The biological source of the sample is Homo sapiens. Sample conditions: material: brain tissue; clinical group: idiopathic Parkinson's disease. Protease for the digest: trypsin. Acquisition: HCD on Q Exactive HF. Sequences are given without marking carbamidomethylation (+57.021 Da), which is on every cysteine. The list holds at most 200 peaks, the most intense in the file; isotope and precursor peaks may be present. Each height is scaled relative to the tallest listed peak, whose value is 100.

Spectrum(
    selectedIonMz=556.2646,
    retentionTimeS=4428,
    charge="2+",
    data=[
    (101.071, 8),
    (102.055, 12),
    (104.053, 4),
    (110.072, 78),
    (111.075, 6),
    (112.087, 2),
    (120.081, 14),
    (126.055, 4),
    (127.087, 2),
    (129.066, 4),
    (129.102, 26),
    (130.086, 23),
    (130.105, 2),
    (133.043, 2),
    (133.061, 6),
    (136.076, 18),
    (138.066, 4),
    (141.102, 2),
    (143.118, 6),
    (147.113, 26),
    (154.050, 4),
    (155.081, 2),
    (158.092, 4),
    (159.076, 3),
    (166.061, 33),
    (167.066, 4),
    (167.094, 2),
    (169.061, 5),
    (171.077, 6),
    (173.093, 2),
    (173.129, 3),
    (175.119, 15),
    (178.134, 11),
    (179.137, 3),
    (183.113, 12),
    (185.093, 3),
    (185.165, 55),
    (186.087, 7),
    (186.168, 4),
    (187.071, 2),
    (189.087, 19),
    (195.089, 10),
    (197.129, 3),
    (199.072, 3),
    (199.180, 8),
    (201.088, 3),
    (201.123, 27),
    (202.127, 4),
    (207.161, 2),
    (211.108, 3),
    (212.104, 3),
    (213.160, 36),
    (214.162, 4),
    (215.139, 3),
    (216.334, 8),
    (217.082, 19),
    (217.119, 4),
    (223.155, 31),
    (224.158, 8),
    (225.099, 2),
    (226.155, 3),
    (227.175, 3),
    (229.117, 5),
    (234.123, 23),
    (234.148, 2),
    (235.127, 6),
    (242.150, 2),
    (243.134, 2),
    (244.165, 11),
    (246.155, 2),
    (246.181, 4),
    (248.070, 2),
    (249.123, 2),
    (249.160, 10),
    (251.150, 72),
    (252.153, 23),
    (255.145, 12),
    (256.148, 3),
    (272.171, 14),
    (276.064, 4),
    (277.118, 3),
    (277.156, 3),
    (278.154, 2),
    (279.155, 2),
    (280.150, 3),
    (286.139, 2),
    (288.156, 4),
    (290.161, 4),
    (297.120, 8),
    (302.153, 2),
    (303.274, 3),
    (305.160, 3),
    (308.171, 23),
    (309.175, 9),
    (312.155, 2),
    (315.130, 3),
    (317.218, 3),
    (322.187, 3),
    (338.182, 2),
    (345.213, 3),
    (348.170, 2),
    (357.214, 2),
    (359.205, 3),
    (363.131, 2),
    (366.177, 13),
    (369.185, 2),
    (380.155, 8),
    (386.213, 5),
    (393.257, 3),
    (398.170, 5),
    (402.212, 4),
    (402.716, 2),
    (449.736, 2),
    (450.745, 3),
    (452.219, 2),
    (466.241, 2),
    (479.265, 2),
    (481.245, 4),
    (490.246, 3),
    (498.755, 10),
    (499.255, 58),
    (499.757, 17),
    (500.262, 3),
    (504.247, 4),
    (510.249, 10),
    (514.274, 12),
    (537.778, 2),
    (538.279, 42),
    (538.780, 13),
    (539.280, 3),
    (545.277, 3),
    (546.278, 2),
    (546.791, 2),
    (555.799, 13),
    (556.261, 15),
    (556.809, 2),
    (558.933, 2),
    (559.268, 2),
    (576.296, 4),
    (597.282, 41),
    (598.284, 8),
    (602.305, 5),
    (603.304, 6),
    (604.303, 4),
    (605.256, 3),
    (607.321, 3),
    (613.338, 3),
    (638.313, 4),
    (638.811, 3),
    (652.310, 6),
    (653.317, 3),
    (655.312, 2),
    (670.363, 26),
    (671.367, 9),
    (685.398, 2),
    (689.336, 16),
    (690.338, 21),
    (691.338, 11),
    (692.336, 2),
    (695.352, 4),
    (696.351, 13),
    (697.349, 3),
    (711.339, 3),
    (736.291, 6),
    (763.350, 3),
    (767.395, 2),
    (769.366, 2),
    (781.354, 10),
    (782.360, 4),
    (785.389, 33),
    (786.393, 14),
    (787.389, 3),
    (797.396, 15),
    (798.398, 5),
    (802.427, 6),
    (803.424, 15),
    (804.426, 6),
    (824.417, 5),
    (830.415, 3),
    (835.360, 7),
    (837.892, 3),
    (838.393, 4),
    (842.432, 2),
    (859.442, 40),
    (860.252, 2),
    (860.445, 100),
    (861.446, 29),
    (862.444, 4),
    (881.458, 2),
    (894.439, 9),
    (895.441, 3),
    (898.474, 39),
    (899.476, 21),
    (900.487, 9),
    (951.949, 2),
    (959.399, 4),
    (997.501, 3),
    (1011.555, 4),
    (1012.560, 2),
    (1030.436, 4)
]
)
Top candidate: EGQTVSGMFR, probability 90%
Modifications: none
Chemical formula: C46H74N14O16S
Theoretical neutral mass: 1110.5128 Da
Mass error: +1.7 ppm
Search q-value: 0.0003
Protein match: Paraneoplastic antigen Ma2 (PNMA2, Q9UL42)
Neutral mass: 1110.515 Da
Order not fixed by the main ion series: E1-G2, G7-M8
Identified fragments: 175.119 -> y(1); 322.187 -> y(2); 510.249 -> y(4); 597.282 -> y(5); 696.351 -> y(6); 797.396 -> y(7); 187.071 -> b(2); 315.130 -> b(3); 158.092 -> y(1)-NH3; 305.160 -> y(2)-NH3; 169.061 -> b(2)-H2O; 297.120 -> b(3)-H2O; 398.170 -> b(4)-H2O; 102.055 -> a(1); 159.076 -> a(2); 556.261 -> parent(2+); 101.071 -> imm Q; 104.053 -> imm M; 112.087 -> imm R-NH3; 120.081 -> imm F; 598.284 -> y(5) iso1; 697.349 -> y(6) iso1; 798.398 -> y(7) iso1
Likely interfering peptide: VLLDGVQNPR, 2+, precursor 555.82. Ions: 213.160 -> b(2); 272.171 -> y(2); 386.213 -> y(3); 514.274 -> y(4); 613.338 -> y(5); 670.363 -> y(6); 785.389 -> y(7); 898.474 -> y(8); 1011.555 -> y(9)